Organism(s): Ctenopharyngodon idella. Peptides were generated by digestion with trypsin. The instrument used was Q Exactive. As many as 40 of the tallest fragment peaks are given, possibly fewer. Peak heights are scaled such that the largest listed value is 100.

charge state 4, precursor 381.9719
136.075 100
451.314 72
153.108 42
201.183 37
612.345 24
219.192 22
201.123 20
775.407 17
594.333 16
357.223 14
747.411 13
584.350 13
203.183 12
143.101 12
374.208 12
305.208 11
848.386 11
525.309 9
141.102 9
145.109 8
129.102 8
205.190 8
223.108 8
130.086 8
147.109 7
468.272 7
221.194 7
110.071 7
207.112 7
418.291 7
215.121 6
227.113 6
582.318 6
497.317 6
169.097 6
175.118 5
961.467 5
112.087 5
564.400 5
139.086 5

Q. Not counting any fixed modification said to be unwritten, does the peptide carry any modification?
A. Yes, the following: an iTRAQ 8-plex tag on K11.

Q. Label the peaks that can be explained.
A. {"451.31": "y1 +K[iTRAQ8plex]", "564.40": "y2 +I", "201.12": "b2 +LS", "357.22": "b3 +R", "525.31": "b5 +PA", "612.35": "b6 +S", "775.41": "b7 +Y", "961.47": "b9 +AD", "594.33": "b6-H2O", "497.32": "a5", "584.35": "a6", "747.41": "a7", "141.10": "internal PA-CO", "169.10": "internal PA", "112.09": "R-NH3 immonium", "136.08": "Y immonium"}

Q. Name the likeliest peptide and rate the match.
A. {"LSRPASYADIK[iTRAQ8plex]": "99%"}

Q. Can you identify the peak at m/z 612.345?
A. m/z 612.345 is b6: the first 6 residues (LSRPAS), charge 1+.

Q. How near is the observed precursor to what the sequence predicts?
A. m/z calculated: 381.9726. Resulting error: -1.9 ppm.

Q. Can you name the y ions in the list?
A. y1 and y2.

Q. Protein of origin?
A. glyceraldehyde-3-phosphate dehydrogenase (phosphorylating) (GAPDH, F8QMS9), residues 217 to 227 (shared; other genes: 1).